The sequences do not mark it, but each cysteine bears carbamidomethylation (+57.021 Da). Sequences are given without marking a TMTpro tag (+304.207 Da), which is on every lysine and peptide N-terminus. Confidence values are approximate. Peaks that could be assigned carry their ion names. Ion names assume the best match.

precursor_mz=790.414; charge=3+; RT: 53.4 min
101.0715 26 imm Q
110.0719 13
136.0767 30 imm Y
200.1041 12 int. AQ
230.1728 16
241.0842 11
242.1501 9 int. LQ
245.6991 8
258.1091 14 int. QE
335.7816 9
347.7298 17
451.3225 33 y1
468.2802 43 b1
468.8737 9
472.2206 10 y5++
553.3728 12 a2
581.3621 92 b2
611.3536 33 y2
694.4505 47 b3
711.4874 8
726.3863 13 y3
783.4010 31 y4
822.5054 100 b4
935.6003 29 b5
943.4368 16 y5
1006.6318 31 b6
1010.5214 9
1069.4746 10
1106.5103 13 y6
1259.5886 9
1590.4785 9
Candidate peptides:
1. YILQLAQEYCGDCK	0.99
Modifications: only the fixed ones
Formula: C92[13C]14H167N21[15N]4O31S2
Calculated mass: 2368.2052 Da
Share of listed intensity explained: 82%
Bonds covered: 12 of 13
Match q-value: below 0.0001
Precursor neutral mass: 2368.220 Da
Order not fixed by the main ion series: Q7-E8

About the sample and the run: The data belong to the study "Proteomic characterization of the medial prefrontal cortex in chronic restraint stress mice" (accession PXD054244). Species: Mus musculus. Experimental condition: material: medial prefrontal cortex. The sample was digested using trypsin. Instrument of acquisition: Orbitrap Fusion Lumos.